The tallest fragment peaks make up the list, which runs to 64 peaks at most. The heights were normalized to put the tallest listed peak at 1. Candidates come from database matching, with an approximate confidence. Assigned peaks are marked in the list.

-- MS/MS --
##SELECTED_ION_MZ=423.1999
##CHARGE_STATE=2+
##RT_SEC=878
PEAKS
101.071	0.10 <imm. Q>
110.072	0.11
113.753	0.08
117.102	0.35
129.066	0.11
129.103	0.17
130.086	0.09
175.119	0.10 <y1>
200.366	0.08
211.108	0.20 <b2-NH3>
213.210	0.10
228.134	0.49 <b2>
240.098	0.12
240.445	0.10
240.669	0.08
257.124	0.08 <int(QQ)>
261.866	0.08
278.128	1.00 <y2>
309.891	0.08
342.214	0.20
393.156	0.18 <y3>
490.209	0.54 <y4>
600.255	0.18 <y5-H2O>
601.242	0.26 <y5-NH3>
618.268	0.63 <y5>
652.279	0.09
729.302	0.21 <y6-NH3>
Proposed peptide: VQQPDCR
Probability correct: 0.99
Modifications: none
Molecular formula: C33H56N12O12S
Precursor mass error: -1.1 ppm
Bond coverage: 5 of 6
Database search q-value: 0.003
Measured neutral mass: 844.385 Da
Order not shown by the fragments: V1-Q2

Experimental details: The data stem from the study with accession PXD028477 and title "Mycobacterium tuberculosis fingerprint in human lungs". The study covers Homo sapiens and Mycobacterium tuberculosis H37Rv. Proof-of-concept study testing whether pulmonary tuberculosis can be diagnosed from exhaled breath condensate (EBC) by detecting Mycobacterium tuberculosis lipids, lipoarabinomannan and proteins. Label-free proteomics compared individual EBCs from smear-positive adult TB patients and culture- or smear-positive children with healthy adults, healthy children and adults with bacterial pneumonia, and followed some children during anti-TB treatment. Experimental condition: material: exhaled breath condensate; extract: total protein, trypsin digest. Proteolytic enzyme: trypsin. The mass spectrometer used for acquisition was Q Exactive HF-X.